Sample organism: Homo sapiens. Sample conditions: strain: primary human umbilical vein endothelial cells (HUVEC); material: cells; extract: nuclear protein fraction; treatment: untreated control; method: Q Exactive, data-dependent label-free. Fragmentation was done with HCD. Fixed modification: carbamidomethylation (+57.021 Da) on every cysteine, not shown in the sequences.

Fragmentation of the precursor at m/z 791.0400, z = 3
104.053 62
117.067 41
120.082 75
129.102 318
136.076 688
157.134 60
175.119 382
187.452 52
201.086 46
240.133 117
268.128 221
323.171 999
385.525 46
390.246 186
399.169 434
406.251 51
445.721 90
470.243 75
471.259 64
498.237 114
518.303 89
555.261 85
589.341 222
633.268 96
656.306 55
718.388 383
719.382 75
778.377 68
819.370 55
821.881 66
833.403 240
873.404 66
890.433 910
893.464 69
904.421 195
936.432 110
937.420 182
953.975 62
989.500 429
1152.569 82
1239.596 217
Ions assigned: {"890.433": "y8", "136.076": "Imm-Y", "399.169": "b4-H2O", "989.500": "y9", "718.388": "y6", "175.119": "y1", "833.403": "y7", "589.341": "y5", "268.128": "b3-H2O", "1239.596": "y11", "390.246": "y3", "498.237": "b5-H2O", "445.721": "y8++", "518.303": "y4", "555.261": "b6-H2O", "1152.569": "y10", "873.404": "y8-NH3", "104.053": "Imm-M", "201.086": "EA internal"}
Interpretation: Q(deam)GVMVGMGQKDSYVGDEAQSKR [possible, 60%]; alternatively QGVMVGMGQ(deam)KDSYVGDEAQSKR [unlikely, 20%]; alternatively QGVMVGMGQKDSYVGDEAQSKR isolated at M+1 [unlikely, 5%]